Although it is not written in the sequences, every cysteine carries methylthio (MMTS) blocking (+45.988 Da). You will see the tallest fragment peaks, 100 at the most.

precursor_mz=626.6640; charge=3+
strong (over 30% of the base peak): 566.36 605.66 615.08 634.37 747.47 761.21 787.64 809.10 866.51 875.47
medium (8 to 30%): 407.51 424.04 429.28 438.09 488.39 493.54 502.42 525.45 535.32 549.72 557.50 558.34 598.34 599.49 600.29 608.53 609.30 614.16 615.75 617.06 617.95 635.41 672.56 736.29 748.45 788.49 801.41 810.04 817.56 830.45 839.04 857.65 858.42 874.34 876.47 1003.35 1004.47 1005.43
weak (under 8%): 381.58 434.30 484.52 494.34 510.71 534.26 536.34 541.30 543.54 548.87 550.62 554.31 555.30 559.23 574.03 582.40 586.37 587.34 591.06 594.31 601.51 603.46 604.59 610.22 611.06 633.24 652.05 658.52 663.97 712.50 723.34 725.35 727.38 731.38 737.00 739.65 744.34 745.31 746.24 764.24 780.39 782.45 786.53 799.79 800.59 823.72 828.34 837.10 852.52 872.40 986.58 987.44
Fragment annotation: 502.42 b9++, 535.32 y4, 536.34 y4 iso1, 566.36 b10++, 633.24 b6, 634.37 y5, 635.41 y5 iso1, 672.56 b12++, 736.29 b13++, 747.47 y6, 748.45 y6 iso1, 761.21 b7, 780.39 y13++, 809.10 y14++, 874.34 b8, 875.47 y7, 876.47 y7 iso1, 1003.35 b9, 1004.47 y8, 1005.43 y8 iso1
Best candidate: M(ox)NGDKAQIEQIVQFLK (confident, 99%)
Formula: C82H136N22O26S
Mass error: -0.8 ppm
Cleavages seen: 10 of 15
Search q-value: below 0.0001
Protein match: Triosephosphate isomerase (BEMITA_LOCUS9604, A0A7S5HG25)
Position in protein: 13-28
Taxon: Bemisia tabaci
Precursor neutral mass: 1876.970 Da

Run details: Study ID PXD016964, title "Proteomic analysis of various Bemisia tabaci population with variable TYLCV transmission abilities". Organism(s): Bemisia tabaci. Sample conditions: material: whole adult insects; medium: cotton seedlings. The protease here was trypsin. Measured on LTQ Orbitrap Velos. Low-resolution MS/MS; allow 0.5 m/z on fragment masses.